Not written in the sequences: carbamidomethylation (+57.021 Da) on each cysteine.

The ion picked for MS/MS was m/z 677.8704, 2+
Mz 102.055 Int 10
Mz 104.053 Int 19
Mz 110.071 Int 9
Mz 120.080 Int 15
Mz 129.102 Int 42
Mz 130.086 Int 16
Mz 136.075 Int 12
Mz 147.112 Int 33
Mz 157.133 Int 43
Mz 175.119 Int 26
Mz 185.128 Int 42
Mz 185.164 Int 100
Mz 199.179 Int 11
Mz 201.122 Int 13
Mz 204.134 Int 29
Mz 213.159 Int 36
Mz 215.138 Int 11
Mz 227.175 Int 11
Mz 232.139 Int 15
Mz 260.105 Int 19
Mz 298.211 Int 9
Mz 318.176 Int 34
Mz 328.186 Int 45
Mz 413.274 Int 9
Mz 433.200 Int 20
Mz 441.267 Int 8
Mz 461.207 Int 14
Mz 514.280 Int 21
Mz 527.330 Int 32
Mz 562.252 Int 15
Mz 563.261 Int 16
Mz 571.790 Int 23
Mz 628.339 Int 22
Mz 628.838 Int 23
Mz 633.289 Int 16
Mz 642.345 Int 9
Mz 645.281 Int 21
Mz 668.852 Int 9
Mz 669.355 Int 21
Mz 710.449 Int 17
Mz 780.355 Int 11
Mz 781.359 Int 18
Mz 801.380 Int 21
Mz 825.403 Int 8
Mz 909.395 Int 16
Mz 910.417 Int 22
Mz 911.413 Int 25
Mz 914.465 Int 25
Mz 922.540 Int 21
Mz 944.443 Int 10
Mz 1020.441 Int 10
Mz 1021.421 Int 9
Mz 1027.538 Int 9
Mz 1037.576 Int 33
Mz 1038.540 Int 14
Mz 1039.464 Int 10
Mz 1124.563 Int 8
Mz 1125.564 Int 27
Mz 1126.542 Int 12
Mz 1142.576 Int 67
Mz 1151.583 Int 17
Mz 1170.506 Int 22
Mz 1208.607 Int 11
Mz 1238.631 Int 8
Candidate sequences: {"VLDILRPDDNGK": "very high"}
Mods: none | Elemental formula: C58H99N17O20 | Monoisotopic mass: 1353.7252 Da | Precursor mass error: +0.8 ppm | Explained intensity: 58% | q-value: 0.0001 | Species: Marchantia polymorpha | Precursor neutral mass: 1353.726 Da
Peak labels:
Mz 102.055 Int 10 [n/a]
Mz 104.053 Int 19 [n/a]
Mz 110.071 Int 9 [n/a]
Mz 120.080 Int 15 [n/a]
Mz 129.102 Int 42 [y(1)-H2O+]
Mz 130.086 Int 16 [y(1)-NH3+]
Mz 136.075 Int 12 [n/a]
Mz 147.112 Int 33 [y(1)+]
Mz 157.133 Int 43 [n/a]
Mz 175.119 Int 26 [n/a]
Mz 185.128 Int 42 [n/a]
Mz 185.164 Int 100 [a(2)+]
Mz 199.179 Int 11 [internal IL-CO]
Mz 201.122 Int 13 [n/a]
Mz 204.134 Int 29 [y(2)+]
Mz 213.159 Int 36 [b(2)+]
Mz 215.138 Int 11 [n/a]
Mz 227.175 Int 11 [internal IL]
Mz 232.139 Int 15 [n/a]
Mz 260.105 Int 19 [n/a]
Mz 298.211 Int 9 [n/a]
Mz 318.176 Int 34 [y(3)+]
Mz 328.186 Int 45 [b(3)+]
Mz 413.274 Int 9 [a(4)+]
Mz 433.200 Int 20 [y(4)+]
Mz 441.267 Int 8 [b(4)+]
Mz 461.207 Int 14 [n/a]
Mz 514.280 Int 21 [y(9)++]
Mz 527.330 Int 32 [n/a]
Mz 562.252 Int 15 [n/a]
Mz 563.261 Int 16 [n/a]
Mz 571.790 Int 23 [y(10)++]
Mz 628.339 Int 22 [y(11)++]
Mz 628.838 Int 23 [y(11)++ isotope]
Mz 633.289 Int 16 [n/a]
Mz 642.345 Int 9 [n/a]
Mz 645.281 Int 21 [y(6)+]
Mz 668.852 Int 9 [precursor-H2O++]
Mz 669.355 Int 21 [precursor-NH3++]
Mz 710.449 Int 17 [b(6)+]
Mz 780.355 Int 11 [n/a]
Mz 781.359 Int 18 [n/a]
Mz 801.380 Int 21 [y(7)+]
Mz 825.403 Int 8 [n/a]
Mz 909.395 Int 16 [n/a]
Mz 910.417 Int 22 [n/a]
Mz 911.413 Int 25 [n/a]
Mz 914.465 Int 25 [y(8)+]
Mz 922.540 Int 21 [b(8)+]
Mz 944.443 Int 10 [n/a]
Mz 1020.441 Int 10 [n/a]
Mz 1021.421 Int 9 [n/a]
Mz 1027.538 Int 9 [y(9)+]
Mz 1037.576 Int 33 [n/a]
Mz 1038.540 Int 14 [n/a]
Mz 1039.464 Int 10 [n/a]
Mz 1124.563 Int 8 [y(10)-H2O+]
Mz 1125.564 Int 27 [y(10)-NH3+]
Mz 1126.542 Int 12 [n/a]
Mz 1142.576 Int 67 [y(10)+]
Mz 1151.583 Int 17 [b(10)+]
Mz 1170.506 Int 22 [n/a]
Mz 1208.607 Int 11 [b(11)+]
Mz 1238.631 Int 8 [y(11)-NH3+]
Probably mixed in: AIMQEFATGGGDR (2+), giving y(1)+ 175.12, b(2)+ 185.13, y(5)+ 461.21, y(6)+ 562.25, y(7)+ 633.29, y(8)+ 780.36

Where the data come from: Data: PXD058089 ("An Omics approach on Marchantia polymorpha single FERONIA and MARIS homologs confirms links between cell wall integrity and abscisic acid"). Material from Marchantia polymorpha was analysed. Sample conditions: run type: fraction series; material: thallus with rhizoids; pooled conditions: Tak-1, Tak-2, Mpfer-1, Mpmri-1; extract: strong cation exchange fractionation; fraction: SCX fraction 7. Enzyme: trypsin. Precursors were fragmented using HCD; instrument: Q Exactive Plus.